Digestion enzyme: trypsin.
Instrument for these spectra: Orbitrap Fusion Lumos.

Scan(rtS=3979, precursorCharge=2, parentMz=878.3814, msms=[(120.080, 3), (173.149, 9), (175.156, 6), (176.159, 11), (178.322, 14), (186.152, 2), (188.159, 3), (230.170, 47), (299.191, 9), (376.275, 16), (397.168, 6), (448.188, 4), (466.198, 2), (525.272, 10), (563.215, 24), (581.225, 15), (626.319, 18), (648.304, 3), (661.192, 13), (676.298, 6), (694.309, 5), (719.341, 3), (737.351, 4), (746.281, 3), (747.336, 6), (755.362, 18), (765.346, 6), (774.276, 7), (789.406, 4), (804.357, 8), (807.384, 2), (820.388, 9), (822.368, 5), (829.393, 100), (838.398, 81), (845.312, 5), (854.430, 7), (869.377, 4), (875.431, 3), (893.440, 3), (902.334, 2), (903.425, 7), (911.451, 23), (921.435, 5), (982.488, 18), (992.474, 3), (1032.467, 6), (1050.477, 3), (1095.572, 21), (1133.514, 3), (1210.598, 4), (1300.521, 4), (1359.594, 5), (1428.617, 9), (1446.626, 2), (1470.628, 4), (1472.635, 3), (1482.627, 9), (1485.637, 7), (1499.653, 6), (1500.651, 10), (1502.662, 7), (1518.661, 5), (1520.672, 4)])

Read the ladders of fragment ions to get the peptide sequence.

The precursor appears at m/z 878.3814 with charge 2+; its neutral mass is 1754.748 Da.

From the C-terminus, the y series, with water plus one proton (19.018) as its origin:
y1 376.275: +357.257 = K(+229.16)
y2 525.272: +148.997 = C(+45.99)
y3 626.319: +101.047 = T
y4 755.362: +129.043 = E
y5 854.430: +99.068 = V
y6 911.451: +57.021 = G
y7 982.488: +71.037 = A
y8 1095.572: +113.084 = L/I
y9 1210.598: +115.026 = D
y10 1359.594: +148.996 = C(+45.99)
Remainder from the last y ion to MH+: 396.16 = S(+79.97) with the terminal +229.16

b series, read from the N-terminus, beginning at a proton (1.007):
b1 397.168: +396.161 = S(+79.97) with the terminal +229.16
b3 661.192: +264.024 = a gap that fits C(+45.99) + D (order open)
b4 774.276: +113.084 = L/I
b5 845.312: +71.036 = A
b6 902.334: +57.022 = G

Match = [+229.1629]-S[+79.9663]C[+45.9877]DLAGVETC[+45.9877]K[+229.1629], mass (calc.) = 1754.752 Da. Caveat: nothing in these steps tells L from I.

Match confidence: 99%
Identified fragments: [(376.275, "y1"), (525.272, "y2"), (626.319, "y3"), (755.362, "y4"), (854.430, "y5"), (911.451, "y6"), (982.488, "y7"), (1095.572, "y8"), (1210.598, "y9"), (1359.594, "y10"), (397.168, "b1"), (661.192, "b3"), (774.276, "b4"), (845.312, "b5"), (902.334, "b6"), (737.351, "y4-H2O"), (893.440, "y6-H2O"), (448.188, "b2-H3PO4"), (563.215, "b3-H3PO4"), (676.298, "b4-H3PO4"), (747.336, "b5-H3PO4"), (804.357, "b6-H3PO4"), (903.425, "b7-H3PO4"), (1032.467, "b8-H3PO4"), (1133.514, "b9-H3PO4"), (746.281, "a4"), (829.393, "p-H3PO4^2"), (869.377, "p-H2O^2"), (230.170, "tag ion")]